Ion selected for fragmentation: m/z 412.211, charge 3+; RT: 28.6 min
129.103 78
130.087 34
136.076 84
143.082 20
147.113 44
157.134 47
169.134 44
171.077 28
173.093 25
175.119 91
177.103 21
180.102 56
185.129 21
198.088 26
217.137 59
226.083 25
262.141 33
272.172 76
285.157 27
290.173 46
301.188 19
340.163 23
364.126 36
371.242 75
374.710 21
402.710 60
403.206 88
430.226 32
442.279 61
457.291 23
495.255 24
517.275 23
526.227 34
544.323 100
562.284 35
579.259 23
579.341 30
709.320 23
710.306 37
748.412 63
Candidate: QSAAEGFSK(cam)PR 90%
PTMs: carbamidomethylation on K9 | Formula: C52H83N17O18 | Calculated monoisotopic mass: 1233.6102 Da | Matched intensity: 30% | Backbone bonds with an ion: 5 of 10 | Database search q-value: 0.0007 | Precursor neutral mass: 1233.611 Da | Stretches of unproven order: Q1-E5, G6-F7
Annotation: 175.119 = y1 | 198.088 = b2-H2O | 272.172 = y2 | 340.163 = b4-H2O | 374.710 = y6²⁺ | 430.226 = y7-H2O²⁺ | 457.291 = y3 | 517.275 = FSK(cam)P internal | 526.227 = b6-H2O | 544.323 = y4 | 748.412 = y6

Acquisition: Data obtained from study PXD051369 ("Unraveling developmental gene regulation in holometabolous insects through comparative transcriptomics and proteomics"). The specimen is from Bombyx mori. Recorded for this sample: material: whole animal; time: pupa, day 3 post-pupation; stage: pupa. The peptides come from proteins digested with trypsin. Spectra from Orbitrap Exploris 480, fragmentation method HCD.